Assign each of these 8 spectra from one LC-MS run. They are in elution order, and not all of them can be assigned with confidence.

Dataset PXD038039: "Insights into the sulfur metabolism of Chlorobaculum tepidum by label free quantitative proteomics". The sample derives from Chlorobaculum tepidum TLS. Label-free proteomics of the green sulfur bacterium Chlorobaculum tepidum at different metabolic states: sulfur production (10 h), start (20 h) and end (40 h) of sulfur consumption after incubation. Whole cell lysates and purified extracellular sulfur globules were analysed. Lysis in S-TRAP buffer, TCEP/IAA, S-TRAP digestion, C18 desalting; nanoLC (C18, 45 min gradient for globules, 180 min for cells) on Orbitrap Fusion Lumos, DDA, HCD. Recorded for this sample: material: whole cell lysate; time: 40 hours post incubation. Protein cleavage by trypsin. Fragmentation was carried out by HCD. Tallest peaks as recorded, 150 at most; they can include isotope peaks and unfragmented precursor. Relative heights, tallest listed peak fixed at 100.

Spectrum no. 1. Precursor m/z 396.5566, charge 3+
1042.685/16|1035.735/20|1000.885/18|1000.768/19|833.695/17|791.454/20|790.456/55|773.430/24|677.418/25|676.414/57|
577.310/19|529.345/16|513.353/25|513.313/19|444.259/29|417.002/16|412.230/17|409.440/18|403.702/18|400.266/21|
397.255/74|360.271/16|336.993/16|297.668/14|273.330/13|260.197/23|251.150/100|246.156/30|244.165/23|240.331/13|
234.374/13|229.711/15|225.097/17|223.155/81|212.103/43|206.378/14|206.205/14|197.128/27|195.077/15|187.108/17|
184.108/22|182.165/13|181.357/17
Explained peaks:
* 244.17 = y2
* 400.27 = y3
* 513.35 = y4
* 676.41 = y5
* 790.46 = y6
* 444.26 = y7²⁺
* 187.11 = b2
* 773.43 = y6-NH3
* 677.42 = y5+i
* 791.45 = y6+i
Top hit: SVNPNYIRPK
Posterior probability: 99%
Mods: none
Molecular formula: C53H86N16O15
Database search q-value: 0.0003
Order not shown by the fragments: S1-V2, P9-K10

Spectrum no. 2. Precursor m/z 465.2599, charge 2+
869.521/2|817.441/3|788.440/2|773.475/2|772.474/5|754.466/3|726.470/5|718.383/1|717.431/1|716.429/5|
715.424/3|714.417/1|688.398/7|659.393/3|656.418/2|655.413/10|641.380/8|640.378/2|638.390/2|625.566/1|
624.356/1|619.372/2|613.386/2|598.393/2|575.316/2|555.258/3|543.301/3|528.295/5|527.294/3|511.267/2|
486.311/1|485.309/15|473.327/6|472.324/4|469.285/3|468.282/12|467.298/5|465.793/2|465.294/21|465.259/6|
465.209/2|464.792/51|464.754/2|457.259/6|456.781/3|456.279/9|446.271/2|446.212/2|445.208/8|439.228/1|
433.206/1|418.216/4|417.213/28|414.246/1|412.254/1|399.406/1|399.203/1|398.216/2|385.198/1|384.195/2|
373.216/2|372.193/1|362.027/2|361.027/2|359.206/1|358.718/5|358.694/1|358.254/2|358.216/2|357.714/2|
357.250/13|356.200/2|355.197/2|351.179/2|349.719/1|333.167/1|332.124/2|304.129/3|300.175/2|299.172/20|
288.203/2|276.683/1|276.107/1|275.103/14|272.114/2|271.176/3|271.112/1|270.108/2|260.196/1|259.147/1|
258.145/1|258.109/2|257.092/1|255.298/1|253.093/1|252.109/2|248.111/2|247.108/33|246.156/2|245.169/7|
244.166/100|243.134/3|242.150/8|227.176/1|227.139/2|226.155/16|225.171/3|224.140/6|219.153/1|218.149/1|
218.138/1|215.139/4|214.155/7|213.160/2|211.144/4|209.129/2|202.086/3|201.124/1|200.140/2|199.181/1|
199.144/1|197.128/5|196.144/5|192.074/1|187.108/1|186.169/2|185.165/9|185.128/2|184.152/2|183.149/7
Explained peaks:
* 244.17 = y2
* 357.25 = y3
* 485.31 = y4
* 598.39 = y5
* 655.41 = y6
* 275.10 = b2
* 332.12 = b3
* 445.21 = b4
* 226.16 = y2-H2O
* 227.14 = y2-NH3
* 467.30 = y4-H2O
* 468.28 = y4-NH3
* 638.39 = y6-NH3
* 257.09 = b2-H2O
* 555.26 = b5-H2O
* 247.11 = a2
* 304.13 = a3
* 417.21 = a4
* 465.26 = precursor²⁺
* 183.15 = int. IP-CO
* 211.14 = int. IP
* 214.16 = int. IQ-CO
* 242.15 = int. IQ
* 299.17 = int. GIQ
* 412.25 = int. GIQI
* 184.15 = int. IP-CO+i
* 245.17 = y2+i
* 248.11 = a2+i
* 276.11 = b2+i
* 300.18 = int. GIQ+i
* 358.25 = y3+i
* 418.22 = a4+i
* 446.21 = b4+i
* 469.29 = y4-NH3+i
* 486.31 = y4+i
* 656.42 = y6+i
Top hit: [Glu->pyro-Glu]-EYGIQIPK
Posterior probability: 75%

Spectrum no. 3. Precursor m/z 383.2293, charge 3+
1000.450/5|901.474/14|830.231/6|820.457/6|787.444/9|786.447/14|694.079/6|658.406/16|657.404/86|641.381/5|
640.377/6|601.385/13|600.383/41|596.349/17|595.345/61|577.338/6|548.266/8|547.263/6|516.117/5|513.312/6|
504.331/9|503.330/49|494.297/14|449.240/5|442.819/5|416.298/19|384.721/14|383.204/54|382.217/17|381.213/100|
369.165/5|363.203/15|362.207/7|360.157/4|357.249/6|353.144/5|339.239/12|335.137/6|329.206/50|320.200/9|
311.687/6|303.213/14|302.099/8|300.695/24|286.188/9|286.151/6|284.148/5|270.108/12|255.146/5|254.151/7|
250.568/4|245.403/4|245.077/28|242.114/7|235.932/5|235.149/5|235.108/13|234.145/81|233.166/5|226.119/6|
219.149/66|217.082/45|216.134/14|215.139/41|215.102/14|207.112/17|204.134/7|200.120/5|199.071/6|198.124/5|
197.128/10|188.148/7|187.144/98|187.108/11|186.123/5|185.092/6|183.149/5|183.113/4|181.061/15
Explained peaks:
* 357.25 = y3
* 600.38 = y5
* 300.70 = y5²⁺
* 657.40 = y6
* 329.21 = y6²⁺
* 820.46 = y7
* 215.14 = b2
* 640.38 = y6-NH3
* 320.20 = y6-H2O²⁺
* 197.13 = b2-H2O
* 187.14 = a2
* 188.15 = a2+i
* 601.39 = y5+i
* 641.38 = y6-NH3+i
* 658.41 = y6+i
Top hit: LTLYGKDPLK
Posterior probability: 95%
Mods: none
Molecular formula: C54H90N12O15
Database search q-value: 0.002
Order not shown by the fragments: L1-T2, K6-D7, P8-K10

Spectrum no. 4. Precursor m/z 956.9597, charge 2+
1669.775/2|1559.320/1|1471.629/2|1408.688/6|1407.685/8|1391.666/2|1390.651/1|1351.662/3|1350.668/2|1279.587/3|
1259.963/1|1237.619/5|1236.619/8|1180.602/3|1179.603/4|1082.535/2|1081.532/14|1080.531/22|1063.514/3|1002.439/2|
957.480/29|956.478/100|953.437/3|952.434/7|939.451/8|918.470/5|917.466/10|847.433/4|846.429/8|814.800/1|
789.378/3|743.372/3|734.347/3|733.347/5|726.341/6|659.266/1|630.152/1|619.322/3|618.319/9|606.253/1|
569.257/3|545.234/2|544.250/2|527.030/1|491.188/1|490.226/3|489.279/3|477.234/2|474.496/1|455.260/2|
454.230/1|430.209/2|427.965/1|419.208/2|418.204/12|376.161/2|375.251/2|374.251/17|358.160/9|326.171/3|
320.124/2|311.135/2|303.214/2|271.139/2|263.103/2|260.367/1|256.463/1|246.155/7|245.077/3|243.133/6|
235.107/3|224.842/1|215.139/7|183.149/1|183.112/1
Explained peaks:
* 303.21 = y2
* 374.25 = y3
* 489.28 = y4
* 618.32 = y5
* 733.35 = y6
* 846.43 = y7
* 917.47 = y8
* 1080.53 = y9
* 1179.60 = y10
* 1236.62 = y11
* 1350.67 = y12
* 1407.69 = y13
* 1669.78 = y15
* 243.13 = b2
* 358.16 = b3
* 1390.65 = y13-NH3
* 659.27 = b6-NH3
* 215.14 = a2
* 235.11 = int. YA
* 245.08 = int. ED
* 263.10 = int. DF
* 271.14 = int. NGV
* 320.12 = int. DFG
* 376.16 = int. FGNG
* 375.25 = y3+i
* 619.32 = y5+i
* 734.35 = y6+i
* 847.43 = y7+i
* 918.47 = y8+i
* 1081.53 = y9+i
* 1082.54 = y9+2i
* 1180.60 = y10+i
* 1237.62 = y11+i
* 1351.66 = y12+i
* 1408.69 = y13+i
Top hit: LEDFGNGVYALDEDARK as its M+1 isotope
Posterior probability: 99%
Mods: none
Molecular formula: C83H126N22O30
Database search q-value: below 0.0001
Order not shown by the fragments: L1-E2, R16-K17

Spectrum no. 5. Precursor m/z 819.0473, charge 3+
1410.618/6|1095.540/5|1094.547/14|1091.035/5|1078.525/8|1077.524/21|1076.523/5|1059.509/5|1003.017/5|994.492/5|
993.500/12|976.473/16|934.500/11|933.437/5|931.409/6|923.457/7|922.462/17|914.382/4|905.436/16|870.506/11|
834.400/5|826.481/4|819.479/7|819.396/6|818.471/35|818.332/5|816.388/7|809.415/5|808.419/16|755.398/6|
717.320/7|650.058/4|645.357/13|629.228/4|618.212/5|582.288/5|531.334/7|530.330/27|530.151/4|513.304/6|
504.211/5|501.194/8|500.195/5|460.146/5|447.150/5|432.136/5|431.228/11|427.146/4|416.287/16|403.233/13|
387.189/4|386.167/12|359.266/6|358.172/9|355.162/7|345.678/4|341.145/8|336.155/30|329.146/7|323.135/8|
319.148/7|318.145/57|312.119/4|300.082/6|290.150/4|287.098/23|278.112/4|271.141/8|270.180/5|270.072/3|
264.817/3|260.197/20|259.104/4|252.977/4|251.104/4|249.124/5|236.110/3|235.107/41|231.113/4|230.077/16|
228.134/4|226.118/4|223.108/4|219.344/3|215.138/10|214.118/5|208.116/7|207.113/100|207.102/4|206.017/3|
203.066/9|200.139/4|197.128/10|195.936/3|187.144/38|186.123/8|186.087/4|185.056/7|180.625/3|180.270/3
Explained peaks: none
Top hit: not identified

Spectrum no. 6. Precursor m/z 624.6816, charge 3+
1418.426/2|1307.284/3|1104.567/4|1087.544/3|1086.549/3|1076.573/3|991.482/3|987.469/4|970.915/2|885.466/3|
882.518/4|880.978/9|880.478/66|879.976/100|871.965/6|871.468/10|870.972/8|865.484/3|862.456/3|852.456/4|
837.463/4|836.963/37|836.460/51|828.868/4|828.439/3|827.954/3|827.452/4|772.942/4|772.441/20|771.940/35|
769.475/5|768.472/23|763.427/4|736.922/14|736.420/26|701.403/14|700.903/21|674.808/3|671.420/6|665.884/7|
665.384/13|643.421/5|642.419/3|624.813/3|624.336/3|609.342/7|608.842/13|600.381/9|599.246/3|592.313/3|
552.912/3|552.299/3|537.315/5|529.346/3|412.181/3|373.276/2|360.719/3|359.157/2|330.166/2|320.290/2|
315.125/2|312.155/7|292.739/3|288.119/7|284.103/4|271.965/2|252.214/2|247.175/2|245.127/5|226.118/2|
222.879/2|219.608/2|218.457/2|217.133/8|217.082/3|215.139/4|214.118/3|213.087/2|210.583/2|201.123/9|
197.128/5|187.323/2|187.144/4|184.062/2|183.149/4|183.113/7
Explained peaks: none
Top hit: no reliable match

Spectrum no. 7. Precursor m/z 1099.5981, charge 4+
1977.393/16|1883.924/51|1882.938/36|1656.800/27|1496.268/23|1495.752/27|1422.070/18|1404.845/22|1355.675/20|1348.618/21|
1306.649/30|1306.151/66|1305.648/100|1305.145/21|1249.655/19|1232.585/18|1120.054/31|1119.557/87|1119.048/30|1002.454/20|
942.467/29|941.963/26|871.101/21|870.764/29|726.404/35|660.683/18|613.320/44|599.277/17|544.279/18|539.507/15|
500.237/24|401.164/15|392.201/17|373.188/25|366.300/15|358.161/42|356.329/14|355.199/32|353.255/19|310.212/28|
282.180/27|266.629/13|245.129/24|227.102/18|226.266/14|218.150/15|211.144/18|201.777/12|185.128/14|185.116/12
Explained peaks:
* 218.15 = y2
* 544.28 = y4
* 941.96 = y16²⁺
* 1119.05 = y19²⁺
* 1305.15 = y22²⁺
* 358.16 = b3
* 613.32 = b6
* 726.40 = b7
* 1404.85 = b13
* 282.18 = int. PAL
* 310.21 = int. PLV
* 355.20 = int. PEK
* 373.19 = int. PFQ
* 942.47 = y16²⁺+i
* 1119.56 = y19²⁺+i
* 1120.05 = y19²⁺+2i
* 1305.65 = y22²⁺+i
* 1306.15 = y22²⁺+2i
* 1306.65 = y22²⁺+3i
Top hit: IDELAALLQKPLVPALVPFQPEKPEPVISNTTRDEYYAK as its M+2 isotope
Posterior probability: 65%
Also possible: IDELAALLQKPLVPALVPFQ[Deamidated]PEKPEPVISNTTRDEYYAK as its M+1 isotope, probability 15%; IDELAALLQKPLVPALVPFQPEKPEPVISN[Deamidated]TTRDEYYAK as its M+1 isotope, probability 10%
The 1 Da shift has two readings: isotope or deamidation.

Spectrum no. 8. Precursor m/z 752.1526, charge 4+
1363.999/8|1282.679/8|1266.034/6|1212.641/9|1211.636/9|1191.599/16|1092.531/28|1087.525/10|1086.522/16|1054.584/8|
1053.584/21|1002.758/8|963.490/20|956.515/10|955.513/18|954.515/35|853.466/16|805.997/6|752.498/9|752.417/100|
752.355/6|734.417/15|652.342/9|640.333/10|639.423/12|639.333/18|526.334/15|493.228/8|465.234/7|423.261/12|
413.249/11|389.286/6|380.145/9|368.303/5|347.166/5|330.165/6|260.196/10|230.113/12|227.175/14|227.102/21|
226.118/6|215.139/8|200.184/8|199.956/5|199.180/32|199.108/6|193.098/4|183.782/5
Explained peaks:
* 260.20 = y2
* 423.26 = y3
* 639.33 = y5
* 853.47 = y7
* 954.52 = y8
* 1053.58 = y9
* 1282.68 = y11
* 227.18 = b2
* 1211.64 = b11
* 199.18 = a2
* 199.11 = int. TP
* 215.14 = int. TL
* 227.10 = int. PE
* 230.11 = int. TQ
* 330.17 = int. ISE
* 380.15 = int. SEY
* 493.23 = int. ISEY
* 640.33 = int. PELATQ
* 200.18 = a2+i
* 955.51 = y8+i
* 956.52 = y8+2i
* 1054.58 = y9+i
* 1212.64 = b11+i
Top hit: LISNTLHVFGETPELATQVTTISEYLK as its M+1 isotope
Posterior probability: 90%
Mods: none
Molecular formula: C136H218N32O44
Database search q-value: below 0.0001
Order not shown by the fragments: S3-E11, T12-A16, T17-Q18, T21-I22, S23-E24, L26-K27